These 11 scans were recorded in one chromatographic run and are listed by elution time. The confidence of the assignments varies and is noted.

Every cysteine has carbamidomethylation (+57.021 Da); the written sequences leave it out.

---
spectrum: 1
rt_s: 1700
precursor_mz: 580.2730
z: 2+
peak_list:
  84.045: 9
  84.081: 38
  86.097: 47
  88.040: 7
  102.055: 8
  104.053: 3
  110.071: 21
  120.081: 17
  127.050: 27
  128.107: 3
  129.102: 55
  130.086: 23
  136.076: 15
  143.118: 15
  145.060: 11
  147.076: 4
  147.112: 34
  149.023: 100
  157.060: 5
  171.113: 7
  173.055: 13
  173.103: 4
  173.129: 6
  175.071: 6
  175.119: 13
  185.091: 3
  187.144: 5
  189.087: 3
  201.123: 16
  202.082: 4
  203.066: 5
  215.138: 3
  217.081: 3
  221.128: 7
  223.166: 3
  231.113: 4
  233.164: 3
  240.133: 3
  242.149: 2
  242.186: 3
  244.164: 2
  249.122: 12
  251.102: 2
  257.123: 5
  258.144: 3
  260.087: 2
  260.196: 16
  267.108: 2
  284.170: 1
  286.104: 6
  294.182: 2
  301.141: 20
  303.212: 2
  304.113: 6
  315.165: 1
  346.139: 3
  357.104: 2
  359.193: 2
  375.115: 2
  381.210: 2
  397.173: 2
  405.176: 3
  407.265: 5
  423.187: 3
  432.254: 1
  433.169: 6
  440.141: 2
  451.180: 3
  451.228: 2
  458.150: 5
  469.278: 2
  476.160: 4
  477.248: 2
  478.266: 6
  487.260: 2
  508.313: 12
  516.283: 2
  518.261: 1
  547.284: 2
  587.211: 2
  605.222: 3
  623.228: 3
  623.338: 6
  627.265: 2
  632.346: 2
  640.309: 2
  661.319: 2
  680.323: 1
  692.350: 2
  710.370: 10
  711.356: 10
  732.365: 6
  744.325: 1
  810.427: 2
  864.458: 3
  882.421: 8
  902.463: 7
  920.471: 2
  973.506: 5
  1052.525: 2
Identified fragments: nothing assigned
Best match: unidentified

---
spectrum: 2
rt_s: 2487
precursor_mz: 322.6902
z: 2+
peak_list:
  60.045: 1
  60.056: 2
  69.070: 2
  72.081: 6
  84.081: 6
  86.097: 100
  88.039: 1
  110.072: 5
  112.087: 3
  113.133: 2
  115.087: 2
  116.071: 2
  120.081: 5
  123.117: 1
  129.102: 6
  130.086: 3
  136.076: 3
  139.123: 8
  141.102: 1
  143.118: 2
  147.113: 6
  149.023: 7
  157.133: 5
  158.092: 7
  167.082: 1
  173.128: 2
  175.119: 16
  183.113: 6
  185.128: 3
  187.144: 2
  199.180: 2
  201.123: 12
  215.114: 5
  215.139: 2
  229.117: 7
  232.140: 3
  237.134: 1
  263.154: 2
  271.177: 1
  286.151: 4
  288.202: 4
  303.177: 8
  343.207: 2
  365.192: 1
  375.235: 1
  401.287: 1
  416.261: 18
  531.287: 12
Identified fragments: nothing assigned
Best match: no reliable match

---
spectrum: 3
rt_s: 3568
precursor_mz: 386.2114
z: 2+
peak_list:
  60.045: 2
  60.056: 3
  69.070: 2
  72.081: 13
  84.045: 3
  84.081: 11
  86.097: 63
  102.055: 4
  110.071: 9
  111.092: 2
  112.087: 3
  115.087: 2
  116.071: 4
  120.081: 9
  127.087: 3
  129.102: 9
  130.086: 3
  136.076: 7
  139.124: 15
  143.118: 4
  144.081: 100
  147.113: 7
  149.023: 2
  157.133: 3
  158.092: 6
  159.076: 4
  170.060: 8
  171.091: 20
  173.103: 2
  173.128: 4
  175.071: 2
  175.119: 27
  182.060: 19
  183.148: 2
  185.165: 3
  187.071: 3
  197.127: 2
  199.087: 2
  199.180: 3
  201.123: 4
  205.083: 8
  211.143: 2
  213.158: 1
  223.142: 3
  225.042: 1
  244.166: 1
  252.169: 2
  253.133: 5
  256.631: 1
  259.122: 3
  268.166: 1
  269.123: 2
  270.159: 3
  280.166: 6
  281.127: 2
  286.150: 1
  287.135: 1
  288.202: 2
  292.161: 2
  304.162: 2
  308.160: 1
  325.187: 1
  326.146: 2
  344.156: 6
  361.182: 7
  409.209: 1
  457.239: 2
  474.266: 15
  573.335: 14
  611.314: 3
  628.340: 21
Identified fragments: nothing assigned
Best match: no confident match

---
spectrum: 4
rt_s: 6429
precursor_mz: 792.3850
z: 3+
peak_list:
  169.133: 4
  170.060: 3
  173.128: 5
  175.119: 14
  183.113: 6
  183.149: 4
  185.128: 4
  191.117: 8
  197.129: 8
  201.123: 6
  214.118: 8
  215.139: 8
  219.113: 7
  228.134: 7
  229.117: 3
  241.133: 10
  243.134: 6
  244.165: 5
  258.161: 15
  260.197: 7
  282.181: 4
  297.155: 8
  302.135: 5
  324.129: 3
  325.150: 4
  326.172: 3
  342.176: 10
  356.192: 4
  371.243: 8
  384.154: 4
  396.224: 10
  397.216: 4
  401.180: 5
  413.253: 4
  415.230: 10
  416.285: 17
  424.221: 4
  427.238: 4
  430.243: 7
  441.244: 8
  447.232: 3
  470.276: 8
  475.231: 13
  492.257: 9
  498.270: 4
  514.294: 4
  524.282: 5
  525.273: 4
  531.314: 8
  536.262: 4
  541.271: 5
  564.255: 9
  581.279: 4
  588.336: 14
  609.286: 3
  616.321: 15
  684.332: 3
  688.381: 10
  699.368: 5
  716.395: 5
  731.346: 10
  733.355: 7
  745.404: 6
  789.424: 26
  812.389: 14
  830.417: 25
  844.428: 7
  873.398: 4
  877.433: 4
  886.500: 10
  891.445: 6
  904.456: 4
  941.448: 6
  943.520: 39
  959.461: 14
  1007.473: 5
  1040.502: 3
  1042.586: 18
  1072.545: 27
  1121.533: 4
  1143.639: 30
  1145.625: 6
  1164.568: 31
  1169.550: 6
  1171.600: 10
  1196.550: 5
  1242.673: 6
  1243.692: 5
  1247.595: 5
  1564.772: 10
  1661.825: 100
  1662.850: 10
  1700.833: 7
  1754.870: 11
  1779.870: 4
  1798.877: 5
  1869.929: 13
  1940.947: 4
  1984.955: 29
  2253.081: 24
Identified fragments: nothing assigned
Best match: unassigned
Seems to contain ions of: AGVNVTVGGLQGDGVLK (2+, m/z 792.44): b3 228.134, y2 260.197, b4 342.176, y4 416.285, b5 441.244, y5 531.314, y6 588.336, y7 716.395, y9 886.500, y10 943.520, y11 1042.586, y12 1143.639

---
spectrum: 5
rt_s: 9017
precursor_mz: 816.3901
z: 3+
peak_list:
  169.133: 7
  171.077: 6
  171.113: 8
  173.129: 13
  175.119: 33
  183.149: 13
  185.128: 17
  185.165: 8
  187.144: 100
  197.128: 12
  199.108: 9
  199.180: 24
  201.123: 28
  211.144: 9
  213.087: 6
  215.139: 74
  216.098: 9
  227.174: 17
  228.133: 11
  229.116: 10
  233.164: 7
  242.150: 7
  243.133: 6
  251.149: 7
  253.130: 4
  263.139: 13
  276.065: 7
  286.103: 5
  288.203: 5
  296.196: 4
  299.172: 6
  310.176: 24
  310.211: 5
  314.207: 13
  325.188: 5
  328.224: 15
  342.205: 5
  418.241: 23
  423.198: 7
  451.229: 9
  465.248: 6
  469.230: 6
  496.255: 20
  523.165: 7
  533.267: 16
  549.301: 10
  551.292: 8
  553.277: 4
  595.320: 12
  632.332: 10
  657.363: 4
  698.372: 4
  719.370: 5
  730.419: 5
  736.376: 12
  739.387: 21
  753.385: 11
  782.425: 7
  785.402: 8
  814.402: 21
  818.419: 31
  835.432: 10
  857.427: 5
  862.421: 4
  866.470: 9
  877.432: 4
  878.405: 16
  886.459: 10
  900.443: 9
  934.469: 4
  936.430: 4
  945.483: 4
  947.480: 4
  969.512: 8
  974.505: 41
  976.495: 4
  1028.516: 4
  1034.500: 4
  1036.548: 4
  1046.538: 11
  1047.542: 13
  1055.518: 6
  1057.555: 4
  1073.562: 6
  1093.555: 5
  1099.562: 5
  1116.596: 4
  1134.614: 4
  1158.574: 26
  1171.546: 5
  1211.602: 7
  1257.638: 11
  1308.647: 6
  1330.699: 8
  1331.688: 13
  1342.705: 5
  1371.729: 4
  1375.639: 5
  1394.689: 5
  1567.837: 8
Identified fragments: nothing assigned
Best match: no reliable match

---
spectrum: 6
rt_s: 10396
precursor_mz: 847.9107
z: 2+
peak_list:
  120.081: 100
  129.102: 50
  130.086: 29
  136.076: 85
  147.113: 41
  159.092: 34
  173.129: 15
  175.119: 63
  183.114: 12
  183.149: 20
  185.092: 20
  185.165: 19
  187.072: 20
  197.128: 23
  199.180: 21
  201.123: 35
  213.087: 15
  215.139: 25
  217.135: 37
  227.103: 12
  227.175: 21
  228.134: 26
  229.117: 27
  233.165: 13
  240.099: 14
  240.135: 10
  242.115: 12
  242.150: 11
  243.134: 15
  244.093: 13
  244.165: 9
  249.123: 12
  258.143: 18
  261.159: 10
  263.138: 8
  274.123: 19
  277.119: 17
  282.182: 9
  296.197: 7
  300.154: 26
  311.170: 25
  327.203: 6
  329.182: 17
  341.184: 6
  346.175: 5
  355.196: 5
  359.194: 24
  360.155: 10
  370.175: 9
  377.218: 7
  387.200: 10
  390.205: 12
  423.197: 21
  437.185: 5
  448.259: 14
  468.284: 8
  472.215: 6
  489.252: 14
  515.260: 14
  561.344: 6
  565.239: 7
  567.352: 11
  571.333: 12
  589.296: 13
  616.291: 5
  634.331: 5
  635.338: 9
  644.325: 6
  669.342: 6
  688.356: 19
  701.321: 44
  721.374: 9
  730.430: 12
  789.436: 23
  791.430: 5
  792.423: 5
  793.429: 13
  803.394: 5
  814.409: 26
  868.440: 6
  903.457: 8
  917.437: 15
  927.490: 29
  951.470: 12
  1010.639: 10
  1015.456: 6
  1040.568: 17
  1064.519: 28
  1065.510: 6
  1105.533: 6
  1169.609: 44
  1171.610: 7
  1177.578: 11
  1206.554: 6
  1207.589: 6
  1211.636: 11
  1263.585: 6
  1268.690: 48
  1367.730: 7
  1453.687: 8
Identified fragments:
- 147.113: y1 +K
- 448.259: y4 +IGM
- 561.344: y5 +I
- 789.436: y7 +PM
- 489.252: b4
- 129.102: y1-18
- 130.086: y1-17
- 217.135: a2
- 120.081: immonium F
Best match: MIPFDGMNPMIIGMK
Match probability: 0.80

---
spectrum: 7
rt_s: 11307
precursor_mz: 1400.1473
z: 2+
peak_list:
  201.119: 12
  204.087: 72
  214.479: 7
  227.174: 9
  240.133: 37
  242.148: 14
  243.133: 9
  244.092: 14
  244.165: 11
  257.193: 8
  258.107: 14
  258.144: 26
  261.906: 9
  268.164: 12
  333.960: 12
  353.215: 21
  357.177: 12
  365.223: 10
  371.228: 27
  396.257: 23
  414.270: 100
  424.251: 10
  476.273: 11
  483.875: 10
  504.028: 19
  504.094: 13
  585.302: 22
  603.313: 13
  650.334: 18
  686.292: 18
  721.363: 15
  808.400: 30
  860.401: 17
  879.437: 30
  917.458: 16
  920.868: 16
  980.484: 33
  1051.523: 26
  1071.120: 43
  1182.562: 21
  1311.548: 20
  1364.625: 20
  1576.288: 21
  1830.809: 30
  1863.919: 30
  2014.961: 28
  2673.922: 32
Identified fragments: nothing assigned
Best match: no peptide assigned

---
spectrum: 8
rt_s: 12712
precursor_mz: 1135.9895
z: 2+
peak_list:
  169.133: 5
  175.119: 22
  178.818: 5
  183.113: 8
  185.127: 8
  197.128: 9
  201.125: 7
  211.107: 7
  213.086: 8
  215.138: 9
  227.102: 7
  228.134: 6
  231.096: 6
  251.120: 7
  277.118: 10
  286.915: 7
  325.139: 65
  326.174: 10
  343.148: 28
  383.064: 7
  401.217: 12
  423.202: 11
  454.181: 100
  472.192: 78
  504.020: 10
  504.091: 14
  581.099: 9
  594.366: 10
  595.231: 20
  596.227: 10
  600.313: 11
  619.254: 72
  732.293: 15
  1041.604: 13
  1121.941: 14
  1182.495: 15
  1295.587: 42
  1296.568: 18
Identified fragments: nothing assigned
Best match: not identified

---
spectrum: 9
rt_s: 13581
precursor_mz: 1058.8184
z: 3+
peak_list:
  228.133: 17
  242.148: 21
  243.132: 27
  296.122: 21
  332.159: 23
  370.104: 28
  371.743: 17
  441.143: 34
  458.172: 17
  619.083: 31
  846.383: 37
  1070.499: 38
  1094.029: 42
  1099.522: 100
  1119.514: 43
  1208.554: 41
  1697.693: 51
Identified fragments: nothing assigned
Best match: no peptide assigned

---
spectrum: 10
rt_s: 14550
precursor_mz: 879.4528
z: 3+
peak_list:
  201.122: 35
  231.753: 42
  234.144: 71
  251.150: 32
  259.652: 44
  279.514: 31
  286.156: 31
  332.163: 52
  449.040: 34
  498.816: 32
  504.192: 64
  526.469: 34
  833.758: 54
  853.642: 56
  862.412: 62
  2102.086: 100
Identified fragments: nothing assigned
Best match: none found

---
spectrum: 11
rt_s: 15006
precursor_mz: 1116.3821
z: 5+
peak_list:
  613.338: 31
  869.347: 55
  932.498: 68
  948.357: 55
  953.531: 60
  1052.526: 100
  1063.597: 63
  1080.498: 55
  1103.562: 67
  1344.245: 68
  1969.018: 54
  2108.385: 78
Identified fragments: nothing assigned
Best match: none found

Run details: Material from Schistosoma mansoni was analysed. The sample: material: male head; time: adult, 45 days after mouse infection; sex: male. The proteins underwent trypsin digestion.